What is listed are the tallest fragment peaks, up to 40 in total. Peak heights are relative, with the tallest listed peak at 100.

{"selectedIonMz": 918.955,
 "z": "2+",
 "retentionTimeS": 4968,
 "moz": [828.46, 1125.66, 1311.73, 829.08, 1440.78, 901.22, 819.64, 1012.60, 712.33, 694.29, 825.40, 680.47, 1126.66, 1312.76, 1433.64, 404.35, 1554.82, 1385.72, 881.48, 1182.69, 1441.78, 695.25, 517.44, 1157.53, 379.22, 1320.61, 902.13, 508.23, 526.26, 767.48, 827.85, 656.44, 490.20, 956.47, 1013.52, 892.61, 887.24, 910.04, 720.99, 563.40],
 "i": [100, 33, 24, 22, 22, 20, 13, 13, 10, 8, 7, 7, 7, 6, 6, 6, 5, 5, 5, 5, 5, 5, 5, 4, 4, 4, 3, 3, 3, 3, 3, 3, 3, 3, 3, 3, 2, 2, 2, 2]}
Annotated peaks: {"379.22": "y3-H2O", "404.35": "b1", "508.23": "y4-H2O", "517.44": "b2", "526.26": "y4", "680.47": "b3", "694.29": "y6-H2O", "712.33": "y6", "767.48": "b4", "825.40": "y7", "881.48": "b5", "910.04": "prec-H2O++", "956.47": "y8", "1012.60": "b6", "1013.52": "b6 iso1", "1125.66": "b7", "1126.66": "b7 iso1", "1157.53": "y10", "1182.69": "b8", "1311.73": "b9", "1312.76": "b9 iso1", "1320.61": "y11", "1433.64": "y12", "1440.78": "b10", "1441.78": "b10 iso1", "1554.82": "b11"}
Possible sequences:
1) [+304.2071]-VLYSNMLGEENTY 99%
Mods: a TMTpro tag on the N-terminus
Elemental formula: C75[13C]7H126N16[15N]2O27S
Explained intensity: 52%
Bonds covered: 11 of 12
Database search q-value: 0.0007
Species: Homo sapiens
Specificity: one end was not made by the enzyme

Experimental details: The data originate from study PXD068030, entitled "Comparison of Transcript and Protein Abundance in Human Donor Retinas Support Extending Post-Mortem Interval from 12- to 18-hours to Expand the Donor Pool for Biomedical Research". The sample comes from Homo sapiens. The sample: material: retina (macular punch inferior to fovea); mixed in multiplex: post-mortem interval 12 h and 18 h, 7 donors; fraction: high pH fraction 24% acetonitrile. The protein sample was treated with trypsin for digestion. Setup: Orbitrap Eclipse, CID. MS2 resolution: low (0.5 m/z tolerance).